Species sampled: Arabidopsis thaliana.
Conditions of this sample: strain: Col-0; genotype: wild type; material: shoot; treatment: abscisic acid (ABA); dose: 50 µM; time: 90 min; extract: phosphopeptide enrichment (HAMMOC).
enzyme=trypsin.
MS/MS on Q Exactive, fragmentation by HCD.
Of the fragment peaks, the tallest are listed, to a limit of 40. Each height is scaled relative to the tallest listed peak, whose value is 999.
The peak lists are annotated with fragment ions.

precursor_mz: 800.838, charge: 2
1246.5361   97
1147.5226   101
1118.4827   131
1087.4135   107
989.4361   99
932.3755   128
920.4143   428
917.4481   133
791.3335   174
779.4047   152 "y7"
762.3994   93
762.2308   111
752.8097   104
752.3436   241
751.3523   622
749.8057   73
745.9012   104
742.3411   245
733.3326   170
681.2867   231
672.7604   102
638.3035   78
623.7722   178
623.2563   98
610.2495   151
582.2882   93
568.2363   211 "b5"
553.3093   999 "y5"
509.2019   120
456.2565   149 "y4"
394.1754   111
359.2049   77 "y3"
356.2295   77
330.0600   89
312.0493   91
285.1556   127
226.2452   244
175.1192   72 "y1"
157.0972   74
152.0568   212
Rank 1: [-17.0265]-QVNQDSS[+79.9663]PEPPPSR
Estimated probability: 60%
Lower-ranked matches: [-17.0265]-QVNQDS[+79.9663]SPEPPPSR - 25%
Probably mixed in: VGVGAES[+79.9663]PAAATDC[+57.0215]SK [z=2] - b2 157.10; y3 394.18; y4 509.20; y5 610.25; y6 681.29; y9 920.41; y10 1087.41